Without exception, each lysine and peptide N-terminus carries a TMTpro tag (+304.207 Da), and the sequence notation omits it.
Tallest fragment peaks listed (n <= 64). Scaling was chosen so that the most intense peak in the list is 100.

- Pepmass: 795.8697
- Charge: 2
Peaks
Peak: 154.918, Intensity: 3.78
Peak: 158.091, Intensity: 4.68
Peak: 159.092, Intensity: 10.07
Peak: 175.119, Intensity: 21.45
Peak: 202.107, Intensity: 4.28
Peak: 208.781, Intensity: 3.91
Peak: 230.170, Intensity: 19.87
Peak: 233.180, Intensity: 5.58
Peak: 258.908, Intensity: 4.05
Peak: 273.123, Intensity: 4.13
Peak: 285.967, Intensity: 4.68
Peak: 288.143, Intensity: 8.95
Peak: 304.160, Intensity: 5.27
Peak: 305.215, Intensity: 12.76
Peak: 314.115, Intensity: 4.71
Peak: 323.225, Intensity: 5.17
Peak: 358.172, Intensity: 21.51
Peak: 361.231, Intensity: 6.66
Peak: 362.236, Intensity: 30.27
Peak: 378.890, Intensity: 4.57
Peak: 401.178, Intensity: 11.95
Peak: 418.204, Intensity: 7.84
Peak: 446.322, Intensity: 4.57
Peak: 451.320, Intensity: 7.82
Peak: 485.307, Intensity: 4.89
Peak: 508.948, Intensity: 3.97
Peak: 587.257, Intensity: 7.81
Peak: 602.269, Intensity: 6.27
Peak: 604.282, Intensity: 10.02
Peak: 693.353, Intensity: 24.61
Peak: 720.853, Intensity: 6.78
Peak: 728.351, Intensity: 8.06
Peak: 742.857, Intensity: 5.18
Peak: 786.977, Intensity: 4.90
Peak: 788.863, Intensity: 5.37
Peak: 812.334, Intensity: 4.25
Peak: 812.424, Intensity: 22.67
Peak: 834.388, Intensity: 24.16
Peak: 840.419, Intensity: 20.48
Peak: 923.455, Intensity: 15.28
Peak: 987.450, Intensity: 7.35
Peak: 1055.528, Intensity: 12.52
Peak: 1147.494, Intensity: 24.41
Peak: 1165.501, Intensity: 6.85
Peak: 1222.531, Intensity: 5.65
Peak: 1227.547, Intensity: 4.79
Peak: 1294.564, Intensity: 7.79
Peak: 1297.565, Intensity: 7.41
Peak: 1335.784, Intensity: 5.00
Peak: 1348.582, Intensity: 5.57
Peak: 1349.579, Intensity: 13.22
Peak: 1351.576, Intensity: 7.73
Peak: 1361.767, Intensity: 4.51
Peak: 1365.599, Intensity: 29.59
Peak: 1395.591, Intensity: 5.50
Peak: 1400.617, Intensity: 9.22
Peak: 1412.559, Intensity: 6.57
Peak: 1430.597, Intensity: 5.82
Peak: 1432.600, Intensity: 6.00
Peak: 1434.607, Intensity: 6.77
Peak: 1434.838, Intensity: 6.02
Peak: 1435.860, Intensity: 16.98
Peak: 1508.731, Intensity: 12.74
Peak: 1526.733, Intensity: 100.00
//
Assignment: GW[Oxidation]EFM[Oxidation]WNER
Confidence: 0.75
Next best: none
Peak annotations:
158.091 → y1-NH3
159.092 → immonium W
175.119 → y1
304.160 → y2
305.215 → tag ion
362.236 → b1
401.178 → y3-NH3
418.204 → y3
587.257 → y4-NH3
604.282 → y4
693.353 → b3
812.424 → a4
834.388 → y6-CH4SO
840.419 → b4
923.455 → b5-CH4SO
987.450 → b5
1165.501 → y8-CH4SO

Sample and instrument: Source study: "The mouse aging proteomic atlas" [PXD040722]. Origin (species): Mus musculus. Digestion: trypsin. Source instrument: Orbitrap Fusion Lumos.